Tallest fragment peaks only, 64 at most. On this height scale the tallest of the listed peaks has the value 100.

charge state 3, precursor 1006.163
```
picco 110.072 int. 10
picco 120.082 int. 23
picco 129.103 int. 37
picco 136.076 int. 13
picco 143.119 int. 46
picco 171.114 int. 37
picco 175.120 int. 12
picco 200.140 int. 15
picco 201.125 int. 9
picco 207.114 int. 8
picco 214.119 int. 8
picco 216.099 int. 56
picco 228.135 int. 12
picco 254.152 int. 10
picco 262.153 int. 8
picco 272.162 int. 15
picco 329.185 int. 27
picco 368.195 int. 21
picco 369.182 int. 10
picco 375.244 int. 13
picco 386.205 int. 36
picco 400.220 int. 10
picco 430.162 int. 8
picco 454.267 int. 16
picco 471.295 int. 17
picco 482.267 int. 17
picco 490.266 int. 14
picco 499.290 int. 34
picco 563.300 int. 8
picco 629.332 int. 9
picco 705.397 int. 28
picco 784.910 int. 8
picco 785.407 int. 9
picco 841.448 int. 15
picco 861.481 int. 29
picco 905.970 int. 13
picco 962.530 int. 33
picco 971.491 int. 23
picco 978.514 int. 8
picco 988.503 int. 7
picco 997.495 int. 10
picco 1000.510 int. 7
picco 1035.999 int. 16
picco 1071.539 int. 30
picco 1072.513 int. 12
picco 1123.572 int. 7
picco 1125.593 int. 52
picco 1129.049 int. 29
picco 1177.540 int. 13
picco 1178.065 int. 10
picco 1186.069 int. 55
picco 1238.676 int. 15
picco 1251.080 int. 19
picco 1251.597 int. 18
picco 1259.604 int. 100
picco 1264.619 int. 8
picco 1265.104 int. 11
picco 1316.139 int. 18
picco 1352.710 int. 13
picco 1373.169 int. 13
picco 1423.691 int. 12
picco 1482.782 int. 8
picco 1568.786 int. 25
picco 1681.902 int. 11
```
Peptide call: AVTNIFNDAEMEISENIYTGVSKDISR (confidence 99%)
Formula: C129H206N34O47S | Intensity explained: 84% | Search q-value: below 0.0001 | Protein's organism: Methanococcus maripaludis | Observed mass: 3015.467 Da | Order taken from the database: A1-V2, S14-E15, G20-V21, S22-K23
Peak identities:
```
picco 110.072 int. 10 "?"
picco 120.082 int. 23 "imm(F)"
picco 129.103 int. 37 "?"
picco 136.076 int. 13 "imm(Y)"
picco 143.119 int. 46 "a(2)"
picco 171.114 int. 37 "b(2)"
picco 175.120 int. 12 "y(1)"
picco 200.140 int. 15 "int(NI-CO)"
picco 201.125 int. 9 "int(VT)"
picco 207.114 int. 8 "?"
picco 214.119 int. 8 "?"
picco 216.099 int. 56 "int(TN)"
picco 228.135 int. 12 "int(NI)"
picco 254.152 int. 10 "b(3)-H2O"
picco 262.153 int. 8 "y(2)"
picco 272.162 int. 15 "b(3)"
picco 329.185 int. 27 "int(TNI)"
picco 368.195 int. 21 "b(4)-H2O"
picco 369.182 int. 10 "b(4)-NH3"
picco 375.244 int. 13 "y(3)"
picco 386.205 int. 36 "b(4)"
picco 400.220 int. 10 "?"
picco 430.162 int. 8 "int(NDAE)"
picco 454.267 int. 16 "?"
picco 471.295 int. 17 "a(5)"
picco 482.267 int. 17 "b(5)-NH3"
picco 490.266 int. 14 "y(4)"
picco 499.290 int. 34 "b(5)"
picco 563.300 int. 8 "y(10)(2+)"
picco 629.332 int. 9 "b(6)-NH3"
picco 705.397 int. 28 "y(6)"
picco 784.910 int. 8 "y(14)(2+)"
picco 785.407 int. 9 "y(14)(2+) M+1"
picco 841.448 int. 15 "y(15)(2+)"
picco 861.481 int. 29 "y(8)"
picco 905.970 int. 13 "y(16)(2+)"
picco 962.530 int. 33 "y(9)"
picco 971.491 int. 23 "y(17)(2+)"
picco 978.514 int. 8 "?"
picco 988.503 int. 7 "?"
picco 997.495 int. 10 "?"
picco 1000.510 int. 7 "?"
picco 1035.999 int. 16 "y(18)(2+)"
picco 1071.539 int. 30 "y(19)(2+)"
picco 1072.513 int. 12 "?"
picco 1123.572 int. 7 "?"
picco 1125.593 int. 52 "y(10)"
picco 1129.049 int. 29 "y(20)(2+)"
picco 1177.540 int. 13 "y(21)-NH3(2+)"
picco 1178.065 int. 10 "?"
picco 1186.069 int. 55 "y(21)(2+)"
picco 1238.676 int. 15 "y(11)"
picco 1251.080 int. 19 "y(22)-NH3(2+)"
picco 1251.597 int. 18 "?"
picco 1259.604 int. 100 "y(22)(2+)"
picco 1264.619 int. 8 "?"
picco 1265.104 int. 11 "?"
picco 1316.139 int. 18 "y(23)(2+)"
picco 1352.710 int. 13 "y(12)"
picco 1373.169 int. 13 "y(24)(2+)"
picco 1423.691 int. 12 "y(25)(2+)"
picco 1482.782 int. 8 "?"
picco 1568.786 int. 25 "y(14)"
picco 1681.902 int. 11 "y(15)"
```

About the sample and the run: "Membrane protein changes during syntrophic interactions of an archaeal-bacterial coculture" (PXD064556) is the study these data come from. The study's record names Nitratidesulfovibrio vulgaris str. Hildenborough and Methanococcus maripaludis S2. Conditions of this sample: material: whole cells; medium: CCMA medium, anaerobic, 37 °C; time: stationary phase. Digestion: trypsin. MS/MS on Orbitrap Exploris 480, fragmentation by HCD.